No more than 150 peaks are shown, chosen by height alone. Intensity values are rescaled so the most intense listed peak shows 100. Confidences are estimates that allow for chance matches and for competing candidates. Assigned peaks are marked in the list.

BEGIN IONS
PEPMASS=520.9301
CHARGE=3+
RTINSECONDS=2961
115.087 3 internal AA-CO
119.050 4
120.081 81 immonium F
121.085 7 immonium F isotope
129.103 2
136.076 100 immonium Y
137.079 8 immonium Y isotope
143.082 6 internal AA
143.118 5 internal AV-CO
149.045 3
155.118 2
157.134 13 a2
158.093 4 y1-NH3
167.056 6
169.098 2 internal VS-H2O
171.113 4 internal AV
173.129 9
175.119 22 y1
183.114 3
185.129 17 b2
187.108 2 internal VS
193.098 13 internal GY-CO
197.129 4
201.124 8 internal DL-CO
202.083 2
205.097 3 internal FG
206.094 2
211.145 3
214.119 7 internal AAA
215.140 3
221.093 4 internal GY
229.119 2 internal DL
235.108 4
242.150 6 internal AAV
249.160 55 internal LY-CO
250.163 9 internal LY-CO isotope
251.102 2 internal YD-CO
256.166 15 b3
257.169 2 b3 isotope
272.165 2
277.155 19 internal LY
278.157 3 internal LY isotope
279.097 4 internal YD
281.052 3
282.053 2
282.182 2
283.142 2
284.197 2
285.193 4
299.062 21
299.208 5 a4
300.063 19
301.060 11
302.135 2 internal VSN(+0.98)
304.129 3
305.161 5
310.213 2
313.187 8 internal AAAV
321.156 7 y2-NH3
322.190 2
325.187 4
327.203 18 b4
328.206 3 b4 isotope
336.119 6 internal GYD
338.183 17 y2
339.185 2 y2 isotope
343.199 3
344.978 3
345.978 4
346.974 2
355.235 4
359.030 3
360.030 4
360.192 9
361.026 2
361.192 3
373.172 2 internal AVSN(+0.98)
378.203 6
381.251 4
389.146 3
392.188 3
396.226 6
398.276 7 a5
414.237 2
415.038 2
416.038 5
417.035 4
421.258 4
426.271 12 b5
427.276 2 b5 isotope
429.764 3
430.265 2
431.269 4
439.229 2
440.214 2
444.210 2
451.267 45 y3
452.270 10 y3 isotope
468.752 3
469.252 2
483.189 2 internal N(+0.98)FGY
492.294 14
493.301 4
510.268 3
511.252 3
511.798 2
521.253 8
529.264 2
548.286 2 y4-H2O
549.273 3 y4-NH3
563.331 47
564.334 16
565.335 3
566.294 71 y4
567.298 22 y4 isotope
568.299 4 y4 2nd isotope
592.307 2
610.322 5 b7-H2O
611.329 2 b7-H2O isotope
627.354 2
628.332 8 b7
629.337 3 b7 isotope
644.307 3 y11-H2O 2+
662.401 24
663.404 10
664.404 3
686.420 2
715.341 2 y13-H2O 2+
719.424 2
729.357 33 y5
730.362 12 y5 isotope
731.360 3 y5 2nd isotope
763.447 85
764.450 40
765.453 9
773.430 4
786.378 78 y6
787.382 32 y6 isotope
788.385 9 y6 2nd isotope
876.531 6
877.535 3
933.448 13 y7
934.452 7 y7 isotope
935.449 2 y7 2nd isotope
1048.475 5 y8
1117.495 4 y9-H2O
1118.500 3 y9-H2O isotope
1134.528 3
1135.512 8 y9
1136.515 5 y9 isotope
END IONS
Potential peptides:
  LAAAVSN(+0.98)FGYDLYR, probability 0.99
Formula: C72H105N17O22 | Calculated monoisotopic mass: 1559.7620 Da | Matched intensity: 64% | Bonds covered: 12 of 13 | From protein: Pigment epithelium-derived factor (SERPINF1, P36955) | Location: 54-67 | Neutral mass: 1559.768 Da | Order not shown by the fragments: L1-A2

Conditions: Organism(s): Homo sapiens. Protease for the digest: trypsin. Fragmented by HCD.